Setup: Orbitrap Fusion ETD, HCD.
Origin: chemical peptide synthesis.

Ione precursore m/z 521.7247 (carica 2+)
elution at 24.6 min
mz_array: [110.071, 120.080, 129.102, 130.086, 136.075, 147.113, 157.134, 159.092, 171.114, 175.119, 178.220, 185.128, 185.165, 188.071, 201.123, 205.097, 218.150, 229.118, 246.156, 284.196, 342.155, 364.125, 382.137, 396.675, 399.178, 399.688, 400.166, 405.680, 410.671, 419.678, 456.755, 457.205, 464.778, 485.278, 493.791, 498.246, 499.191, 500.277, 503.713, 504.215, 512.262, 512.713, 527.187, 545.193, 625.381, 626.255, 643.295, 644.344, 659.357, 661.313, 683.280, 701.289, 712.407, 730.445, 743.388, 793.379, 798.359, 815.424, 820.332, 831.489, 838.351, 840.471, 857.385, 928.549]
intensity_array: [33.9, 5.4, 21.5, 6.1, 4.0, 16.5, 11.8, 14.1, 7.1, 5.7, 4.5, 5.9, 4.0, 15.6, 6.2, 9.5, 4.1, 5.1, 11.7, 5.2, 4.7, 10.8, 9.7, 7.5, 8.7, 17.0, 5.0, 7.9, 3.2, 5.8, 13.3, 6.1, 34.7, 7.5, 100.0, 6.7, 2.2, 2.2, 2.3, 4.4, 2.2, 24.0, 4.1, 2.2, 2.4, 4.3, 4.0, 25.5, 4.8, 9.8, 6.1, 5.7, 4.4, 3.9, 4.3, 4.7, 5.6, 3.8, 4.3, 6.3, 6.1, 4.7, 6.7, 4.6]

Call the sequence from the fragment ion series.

Precursor (2+) at m/z 521.7247: neutral mass 1041.435 Da.

y series read C-terminus first; origin at water plus a proton (19.018):
y1 205.097: +186.079 = W
y2 342.155: +137.058 = H
y3 399.178: +57.023 = G
y4 498.246: +99.068 = V
y5 661.313: +163.067 = Y
y6 798.359: +137.046 = H
Last y -> MH+ (whole peptide): 244.08 = a gap (could be D + E, or M(+15.99) + P, in either order)

b series, read from the N-terminus, beginning at a proton (1.007):
b? 382.137: +381.130 = an unresolved gap
b? 545.193: +163.056 = Y
b? 701.289: +156.096 = a gap (could be R, or G + V, in either order)
b? 838.351: +137.062 = H
Between the last b ion and the whole peptide (MH+ - H2O): 186.08 = W

Partial sequence: [gap 244.08]HYVGHW.

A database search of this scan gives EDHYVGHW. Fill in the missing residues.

The gap of 244.08 is ED, calculated 244.070.
The whole peptide comes to 1041.430 Da, against 1041.435 measured.

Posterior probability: 0.99
Fragment matches: imm(H) at 110.071, imm(Y) at 136.075, imm(W) at 159.092, y1 at 205.097, y2 at 342.155, b3-H2O at 364.125, b3 at 382.137, y3 at 399.178, y6²⁺ at 399.688, b7-H2O²⁺ at 410.671, b7²⁺ at 419.678, y7²⁺ at 457.205, y4 at 498.246, prec-H2O²⁺ at 512.713, b4-H2O at 527.187, b4 at 545.193, b5-H2O at 626.255, y5 at 661.313, b6-H2O at 683.280, b6 at 701.289, y6 at 798.359, b7-H2O at 820.332, b7 at 838.351